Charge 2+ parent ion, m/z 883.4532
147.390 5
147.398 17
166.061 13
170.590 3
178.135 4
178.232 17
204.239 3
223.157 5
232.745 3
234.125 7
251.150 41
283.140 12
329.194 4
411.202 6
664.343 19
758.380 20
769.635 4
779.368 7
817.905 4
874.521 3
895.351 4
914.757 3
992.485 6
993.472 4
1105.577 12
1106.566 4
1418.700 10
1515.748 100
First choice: LHPGQQLNVDFTSPGR [0.90]
Elemental formula: C77H120N24O24
Monoisotopic mass: 1764.8907 Da
Bond coverage: 7 of 15
Assignments: 223.157 = a2; 251.150 = b2; 283.140 = internal PGQ; 329.194 = y3; 411.202 = internal PGQQ; 664.343 = y6; 758.380 = y14^2+; 779.368 = y7; 817.905 = y15-H2O^2+; 992.485 = y9; 1105.577 = y10; 1418.700 = y13; 1515.748 = y14

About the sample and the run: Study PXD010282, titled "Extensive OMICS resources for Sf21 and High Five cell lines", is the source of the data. Species in the dataset: Spodoptera frugiperda and Trichoplusia ni. Recorded for this sample: strain: High Five; material: cells; extract: tryptic peptides, high pH reversed-phase prefractionated; method: MaxQuant Andromeda peak list, HCD FTMS. Digestion protease: trypsin. Multiply charged fragments may be listed at their singly charged m/z, since the data were charge-deconvoluted.